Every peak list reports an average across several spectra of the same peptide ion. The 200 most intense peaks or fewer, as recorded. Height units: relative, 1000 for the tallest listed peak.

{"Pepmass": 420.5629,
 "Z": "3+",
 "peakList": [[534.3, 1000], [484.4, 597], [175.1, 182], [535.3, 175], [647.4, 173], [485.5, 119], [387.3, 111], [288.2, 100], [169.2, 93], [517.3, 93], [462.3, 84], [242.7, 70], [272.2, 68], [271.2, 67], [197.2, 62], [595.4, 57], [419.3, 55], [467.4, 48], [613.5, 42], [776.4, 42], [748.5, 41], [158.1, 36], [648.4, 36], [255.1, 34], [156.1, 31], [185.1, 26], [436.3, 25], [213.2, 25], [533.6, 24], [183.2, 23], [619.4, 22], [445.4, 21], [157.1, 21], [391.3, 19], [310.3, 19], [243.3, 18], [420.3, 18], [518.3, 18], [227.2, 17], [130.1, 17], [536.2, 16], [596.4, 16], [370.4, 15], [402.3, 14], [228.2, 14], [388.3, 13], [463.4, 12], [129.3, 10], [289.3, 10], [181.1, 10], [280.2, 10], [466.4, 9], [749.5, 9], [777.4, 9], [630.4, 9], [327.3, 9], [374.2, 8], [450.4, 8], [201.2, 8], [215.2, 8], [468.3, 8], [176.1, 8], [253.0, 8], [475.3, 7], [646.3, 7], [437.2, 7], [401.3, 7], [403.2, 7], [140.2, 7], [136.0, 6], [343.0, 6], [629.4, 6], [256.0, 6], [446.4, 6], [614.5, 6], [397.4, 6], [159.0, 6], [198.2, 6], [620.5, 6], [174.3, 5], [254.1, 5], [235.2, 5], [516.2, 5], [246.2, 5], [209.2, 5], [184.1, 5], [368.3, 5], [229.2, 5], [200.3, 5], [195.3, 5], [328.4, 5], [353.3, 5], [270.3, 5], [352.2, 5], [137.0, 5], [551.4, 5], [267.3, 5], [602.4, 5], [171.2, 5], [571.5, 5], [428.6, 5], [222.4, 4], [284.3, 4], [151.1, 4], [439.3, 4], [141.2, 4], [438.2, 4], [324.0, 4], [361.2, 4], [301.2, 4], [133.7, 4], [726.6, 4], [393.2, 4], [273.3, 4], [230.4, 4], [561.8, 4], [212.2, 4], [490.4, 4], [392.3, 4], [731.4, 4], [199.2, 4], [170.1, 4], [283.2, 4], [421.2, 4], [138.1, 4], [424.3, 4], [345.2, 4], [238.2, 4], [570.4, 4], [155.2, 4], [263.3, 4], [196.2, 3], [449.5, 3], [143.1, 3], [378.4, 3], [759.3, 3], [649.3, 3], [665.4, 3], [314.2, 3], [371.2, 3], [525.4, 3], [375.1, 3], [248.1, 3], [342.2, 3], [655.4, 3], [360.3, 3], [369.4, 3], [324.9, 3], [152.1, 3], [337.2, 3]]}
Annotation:
y1: 175.1
b2-17: 255.1
y2-17: 271.2
b2: 272.2
y2: 288.2
y3: 387.3
y3 M+1: 388.3
y4-17: 467.4
y4-17 M+1: 468.3
y4: 484.4
y4 M+1: 485.5
b4-17: 517.3
b4-17 M+1: 518.3
b4: 534.3
b4 M+1: 535.3
y5-18: 595.4
y5-18 M+1: 596.4
y5: 613.5
y5 M+1: 614.5
b5: 647.4
b5 M+1: 648.4
b6: 776.4
b6 M+1: 777.4
Candidates:
- RDFDIEPVLR, 0.99
Mods: none; Chemical formula: C56H90N16O17; Monoisotopic mass: 1258.6670 Da

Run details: Sample: Zea mays. The fragments were produced by HCD. The fragment scans are low resolution (about ±0.5 m/z).